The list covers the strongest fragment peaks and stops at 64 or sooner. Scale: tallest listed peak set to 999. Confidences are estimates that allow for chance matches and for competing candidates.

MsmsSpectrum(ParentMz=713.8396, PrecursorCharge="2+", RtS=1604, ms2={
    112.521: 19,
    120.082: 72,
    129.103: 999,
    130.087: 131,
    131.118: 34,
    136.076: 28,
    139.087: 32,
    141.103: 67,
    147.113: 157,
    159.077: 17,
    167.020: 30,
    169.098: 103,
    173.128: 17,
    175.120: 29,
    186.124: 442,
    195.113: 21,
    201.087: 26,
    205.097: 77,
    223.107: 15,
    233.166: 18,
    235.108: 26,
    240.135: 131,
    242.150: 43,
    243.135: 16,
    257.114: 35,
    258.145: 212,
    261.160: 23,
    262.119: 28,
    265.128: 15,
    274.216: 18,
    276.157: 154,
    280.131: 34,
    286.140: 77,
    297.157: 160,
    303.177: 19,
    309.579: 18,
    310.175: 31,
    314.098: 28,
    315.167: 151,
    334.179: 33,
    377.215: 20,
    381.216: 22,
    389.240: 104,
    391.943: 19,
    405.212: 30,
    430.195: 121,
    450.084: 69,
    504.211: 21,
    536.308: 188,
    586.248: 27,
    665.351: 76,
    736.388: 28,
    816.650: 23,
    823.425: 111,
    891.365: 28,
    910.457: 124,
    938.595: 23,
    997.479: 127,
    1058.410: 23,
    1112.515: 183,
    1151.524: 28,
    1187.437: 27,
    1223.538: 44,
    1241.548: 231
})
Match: GKEDSSSAEFLEK (confidence 0.99)
Mods: none | Elemental formula: C60H95N15O25 | Share of listed intensity explained: 78% | Cleavages seen: 11 of 12 | Protein: Sorting nexin-1 (SNX1, Q13596) | Measured neutral mass: 1425.665 Da | Stretches of unproven order: G1-K2
Ion assignments: 129.103 [y1-H2O]; 186.124 [b2]; 1241.548 [y11]; 258.145 [y2-H2O]; 536.308 [y4]; 1112.515 [y10]; 297.157 [b3-H2O]; 147.113 [y1]; 276.157 [y2]; 315.167 [b3]; 130.087 [y1-NH3]; 997.479 [y9]; 910.457 [y8]; 430.195 [b4]; 823.425 [y7]; 389.240 [y3]; 169.098 [b2-NH3]; 665.351 [y5]; 120.082 [Imm-F]; 1223.538 [y11-H2O]; 1151.524 [b11]; 891.365 [b9]; 736.388 [y6]; 586.248 [b6-H2O]; 201.087 [internal-AE]; 261.160 [internal-FL]; 233.166 [internal-FL-CO]; 159.077 [internal-SA]; 243.135 [internal-LE]

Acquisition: The specimen is from Homo sapiens. Dissociation method: HCD.